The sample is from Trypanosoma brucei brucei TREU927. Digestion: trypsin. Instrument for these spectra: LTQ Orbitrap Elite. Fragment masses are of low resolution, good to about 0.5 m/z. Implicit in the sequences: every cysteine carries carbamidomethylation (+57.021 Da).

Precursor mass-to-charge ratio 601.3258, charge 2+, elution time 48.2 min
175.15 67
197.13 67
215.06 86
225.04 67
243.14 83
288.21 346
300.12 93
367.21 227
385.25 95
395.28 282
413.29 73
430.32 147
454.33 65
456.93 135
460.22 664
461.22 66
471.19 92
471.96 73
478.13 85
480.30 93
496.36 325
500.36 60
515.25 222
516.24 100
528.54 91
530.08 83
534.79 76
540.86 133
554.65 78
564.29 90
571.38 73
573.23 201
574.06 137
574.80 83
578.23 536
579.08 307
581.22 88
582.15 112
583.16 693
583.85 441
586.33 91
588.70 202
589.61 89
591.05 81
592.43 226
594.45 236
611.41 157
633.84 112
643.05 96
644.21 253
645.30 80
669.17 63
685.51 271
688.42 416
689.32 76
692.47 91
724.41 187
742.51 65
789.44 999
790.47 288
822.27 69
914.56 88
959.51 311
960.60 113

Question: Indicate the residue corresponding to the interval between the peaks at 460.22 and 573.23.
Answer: Observed 113.01, residue mass 113.08, matched to leucine or isoleucine (L/I).

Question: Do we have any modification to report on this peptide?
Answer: No reportable modification.

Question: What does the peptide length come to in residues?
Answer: The peptide has 11 residues.

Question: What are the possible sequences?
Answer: ELGLTDLGDIR
Est. probability: 99%

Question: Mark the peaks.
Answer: y1+ +R 175.15, y2+ +I 288.21, y4+ +GD 460.22, y5+ +L 573.23, y6+ +D 688.42, y7+ +T 789.44, y9+ +GL 959.51, y9++ 480.30, b2+ +EL 243.14, b3+ +G 300.12, b4+ +L 413.29, b7+ +TDL 742.51, b9+ +GD 914.56, b2-H2O+ 225.04, b4-H2O+ 395.28, b5-H2O+ 496.36, b7-H2O+ 724.41, a2+ 215.06, a4+ or y3-H2O+ 385.25, parent-H2O++ 592.43, y4+ iso1 461.22, y6+ iso1 689.32, y7+ iso1 790.47, y9+ iso1 960.60

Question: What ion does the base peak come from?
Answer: The annotation at m/z 789.44 is y7+, which stands for the last 7 residues (TDLGDIR), charge 1+.